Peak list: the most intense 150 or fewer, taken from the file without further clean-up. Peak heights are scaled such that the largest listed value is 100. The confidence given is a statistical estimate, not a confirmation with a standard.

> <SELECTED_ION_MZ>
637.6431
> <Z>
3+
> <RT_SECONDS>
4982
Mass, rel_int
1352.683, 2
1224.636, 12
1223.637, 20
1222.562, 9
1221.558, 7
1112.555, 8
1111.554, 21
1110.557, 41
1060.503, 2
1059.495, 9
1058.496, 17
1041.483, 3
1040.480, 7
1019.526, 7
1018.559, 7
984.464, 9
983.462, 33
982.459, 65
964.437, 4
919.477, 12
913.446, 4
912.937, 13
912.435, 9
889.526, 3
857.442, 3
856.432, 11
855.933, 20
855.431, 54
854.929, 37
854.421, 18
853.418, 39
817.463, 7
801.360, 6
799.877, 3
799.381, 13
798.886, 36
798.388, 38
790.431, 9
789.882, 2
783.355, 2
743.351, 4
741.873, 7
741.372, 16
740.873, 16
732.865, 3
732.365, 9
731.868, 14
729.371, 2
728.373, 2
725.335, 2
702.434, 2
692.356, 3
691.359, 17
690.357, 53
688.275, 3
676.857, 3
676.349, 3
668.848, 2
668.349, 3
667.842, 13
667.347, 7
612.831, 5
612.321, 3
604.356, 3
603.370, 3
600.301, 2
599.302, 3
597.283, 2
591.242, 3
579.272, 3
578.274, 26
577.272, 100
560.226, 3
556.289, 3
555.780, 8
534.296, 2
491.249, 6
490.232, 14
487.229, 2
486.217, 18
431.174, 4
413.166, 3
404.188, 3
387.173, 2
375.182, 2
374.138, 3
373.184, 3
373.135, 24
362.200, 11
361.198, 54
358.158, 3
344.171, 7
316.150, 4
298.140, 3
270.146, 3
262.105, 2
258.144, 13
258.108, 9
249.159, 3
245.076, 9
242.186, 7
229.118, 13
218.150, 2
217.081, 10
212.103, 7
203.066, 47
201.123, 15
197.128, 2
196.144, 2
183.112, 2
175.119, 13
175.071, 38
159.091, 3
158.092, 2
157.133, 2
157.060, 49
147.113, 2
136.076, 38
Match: SDLDEQLKEYISEWR
P(correct): 99%
Formula: C84H127N21O30; Monoisotopic mass: 1909.9058 Da; Mass error: +0.9 ppm; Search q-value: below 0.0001; Residues the ladder does not order: S12-E13
Ion assignments:
136.076 imm. Y
158.092 y(1)-NH3
159.091 imm. W
175.071 a(2)
175.119 y(1)
183.112 internal IS-H2O
201.123 internal IS
203.066 b(2)
217.081 internal SE
229.118 internal DL
242.186 internal LK
245.076 internal DE
258.108 internal EQ
258.144 internal KE
298.140 b(3)-H2O
316.150 b(3)
344.171 y(2)-NH3
358.158 internal LDE
361.198 y(2)
362.200 y(2) 13C
373.135 internal DEQ
374.138 internal DEQ 13C
413.166 b(4)-H2O
431.174 b(4)
486.217 internal LDEQ
555.780 y(8)(2+)
577.272 y(4)
578.274 y(4) 13C
579.272 y(4) 13C2
612.321 y(9)(2+)
667.347 y(10)-H2O(2+)
667.842 y(10)-NH3(2+)
668.349 y(10)-NH3(2+) 13C
668.848 y(10)-NH3(2+) 13C2
676.349 y(10)(2+)
688.275 b(6)
690.357 y(5)
691.359 y(5) 13C
692.356 y(5) 13C2
731.868 y(11)-H2O(2+)
732.365 y(11)-H2O(2+) 13C
732.865 y(11)-H2O(2+) 13C2
740.873 y(11)(2+)
741.372 y(11)(2+) 13C
741.873 y(11)(2+) 13C2
783.355 b(7)-H2O
789.882 y(12)-NH3(2+)
798.388 y(12)(2+)
798.886 y(12)(2+) 13C
799.381 y(12)(2+) 13C2
799.877 y(12)(2+) 13C3
801.360 b(7)
853.418 y(6)
854.421 y(6) 13C
854.929 y(13)(2+)
855.431 y(13)(2+) 13C
855.933 y(13)(2+) 13C2
856.432 y(13)(2+) 13C3
912.435 y(14)(2+)
912.937 y(14)(2+) 13C
913.446 y(14)(2+) 13C2
982.459 y(7)
983.462 y(7) 13C
984.464 y(7) 13C2
1040.480 b(9)-H2O
1041.483 b(9)-H2O 13C
1058.496 b(9)
1059.495 b(9) 13C
1060.503 b(9) 13C2
1110.557 y(8)
1111.554 y(8) 13C
1112.555 y(8) 13C2
1221.558 b(10)
1222.562 b(10) 13C
1223.637 y(9)
1224.636 y(9) 13C

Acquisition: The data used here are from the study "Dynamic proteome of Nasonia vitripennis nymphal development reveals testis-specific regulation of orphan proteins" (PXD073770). The sample under study is from Nasonia vitripennis. Protease: trypsin. The instrument used was Q Exactive HF.